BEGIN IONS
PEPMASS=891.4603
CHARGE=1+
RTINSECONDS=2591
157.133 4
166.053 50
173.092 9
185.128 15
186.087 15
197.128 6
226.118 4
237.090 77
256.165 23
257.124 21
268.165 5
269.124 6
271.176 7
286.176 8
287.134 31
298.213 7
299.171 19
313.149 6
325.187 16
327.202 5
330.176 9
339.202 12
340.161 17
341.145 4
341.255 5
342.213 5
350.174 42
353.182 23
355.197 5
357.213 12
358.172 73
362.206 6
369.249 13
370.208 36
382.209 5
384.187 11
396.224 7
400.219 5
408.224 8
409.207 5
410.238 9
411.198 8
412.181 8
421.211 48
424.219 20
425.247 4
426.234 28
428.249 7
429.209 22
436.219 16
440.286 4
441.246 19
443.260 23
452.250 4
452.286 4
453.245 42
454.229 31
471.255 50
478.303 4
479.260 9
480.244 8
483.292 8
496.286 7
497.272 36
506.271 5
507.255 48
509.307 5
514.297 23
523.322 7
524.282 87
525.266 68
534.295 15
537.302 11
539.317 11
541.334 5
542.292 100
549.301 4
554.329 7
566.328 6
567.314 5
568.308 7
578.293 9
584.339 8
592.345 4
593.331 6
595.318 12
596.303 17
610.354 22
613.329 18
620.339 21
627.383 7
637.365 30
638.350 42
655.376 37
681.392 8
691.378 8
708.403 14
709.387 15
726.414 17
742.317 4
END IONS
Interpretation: TANALALAM[Oxidation] 0.99
Precursor error: -0.1 ppm; Backbone bonds with an ion: 7 of 8; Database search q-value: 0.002; Organism: Homo sapiens
Peak annotations:
- 157.133: internal-AL-CO
- 166.053: y1
- 173.092: b2
- 185.128: internal-AL
- 186.087: internal-AN
- 237.090: y2
- 256.165: internal-ALA
- 257.124: internal-ANA
- 286.176: y3-CH4SO
- 287.134: b3
- 298.213: internal-LAL
- 299.171: internal-NAL
- 330.176: a4
- 340.161: b4-H2O
- 341.145: b4-NH3
- 350.174: y3
- 357.213: y4-CH4SO
- 358.172: b4
- 369.249: internal-ALAL
- 370.208: internal-ANAL
- 421.211: y4
- 443.260: a5
- 453.245: b5-H2O
- 454.229: b5-NH3
- 471.255: b5
- 514.297: a6
- 524.282: b6-H2O
- 525.266: b6-NH3
- 534.295: y5
- 541.334: y6-CH4SO
- 542.292: b6
- 627.383: a7
- 637.365: b7-H2O
- 638.350: b7-NH3
- 655.376: b7
- 708.403: b8-H2O
- 709.387: b8-NH3
- 726.414: b8

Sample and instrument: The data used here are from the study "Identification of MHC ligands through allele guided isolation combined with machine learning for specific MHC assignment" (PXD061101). Species sampled: Homo sapiens. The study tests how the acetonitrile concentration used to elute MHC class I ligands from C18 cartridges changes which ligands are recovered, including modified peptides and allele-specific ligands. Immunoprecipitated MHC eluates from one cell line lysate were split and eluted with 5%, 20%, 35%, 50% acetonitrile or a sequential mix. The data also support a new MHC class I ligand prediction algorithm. Sample details: strain: LP-1; material: cell line MHC class I immunopeptides; extract: sequential acetonitrile elution (mix). The peptides went into the measurement without being digested by a protease. Instrument used: Q Exactive. Fragmentation used: HCD.